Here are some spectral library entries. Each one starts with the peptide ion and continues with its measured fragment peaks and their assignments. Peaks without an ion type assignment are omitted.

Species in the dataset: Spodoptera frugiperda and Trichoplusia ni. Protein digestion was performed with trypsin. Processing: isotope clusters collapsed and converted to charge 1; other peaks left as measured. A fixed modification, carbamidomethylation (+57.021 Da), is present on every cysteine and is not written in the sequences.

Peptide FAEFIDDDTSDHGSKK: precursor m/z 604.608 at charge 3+
110.071/14.9 = imm. H,
120.081/100.0 = imm. F,
129.102/25.4 = y1-H2O,
130.086/9.9 = y1-NH3,
147.113/15.6 = y1,
173.092/3.6 = internal-AE-CO,
191.118/34.4 = a2,
201.087/7.5 = internal-AE,
201.123/5.5 = internal-ID-CO,
219.113/24.3 = b2,
229.117/4.4 = internal-ID,
233.165/14.0 = internal-FI-CO,
249.123/11.3 = internal-EF-CO,
259.108/4.5 = internal-EF-H2O,
261.157/5.5 = internal-FI,
277.117/8.5 = internal-EF,
348.155/11.1 = b3,
419.261/4.7 = y4,
556.320/12.5 = y5,
758.382/4.7 = y7,
859.426/5.7 = y8,
974.451/4.6 = y9,
1089.484/10.4 = y10,
1186.496/4.8 = y11-H2O,
1204.506/23.2 = y11,
1317.590/8.7 = y12
Est. probability: 0.99

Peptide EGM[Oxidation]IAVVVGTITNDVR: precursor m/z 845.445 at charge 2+
158.092/4.9 = y1-NH3,
175.119/30.9 = y1,
185.129/3.7 = internal-IA,
187.071/4.2 = b2,
205.064/11.5 = internal-GM[Oxidation],
233.132/5.2 = internal-M[Oxidation]I-CO,
261.127/4.3 = internal-M[Oxidation]I,
270.108/6.0 = b3-CH4SO,
270.181/3.7 = internal-AVV,
274.187/100.0 = y2,
316.096/69.0 = b3-H2O,
318.148/7.9 = internal-GM[Oxidation]I,
331.124/6.3 = internal-TND,
332.163/5.3 = internal-M[Oxidation]IA,
334.106/56.9 = b3,
383.266/4.2 = internal-IAVV,
419.196/4.7 = a4,
429.180/28.7 = b4-H2O,
447.189/7.6 = b4,
454.230/14.1 = b5-CH4SO,
490.234/9.0 = a5,
500.218/29.7 = b5-H2O,
518.226/17.6 = b5,
553.299/13.8 = b6-CH4SO,
589.298/6.0 = a6,
599.287/8.7 = b6-H2O,
604.304/10.2 = y5,
617.296/12.4 = b6,
652.369/5.5 = b7-CH4SO,
716.364/3.7 = b7,
818.437/13.0 = y7,
858.438/4.2 = y8-NH3,
875.457/68.1 = y8,
974.526/61.0 = y9,
1073.594/74.8 = y10,
1172.663/49.2 = y11,
1243.700/37.0 = y12,
1356.786/7.9 = y13
Est. probability: 0.99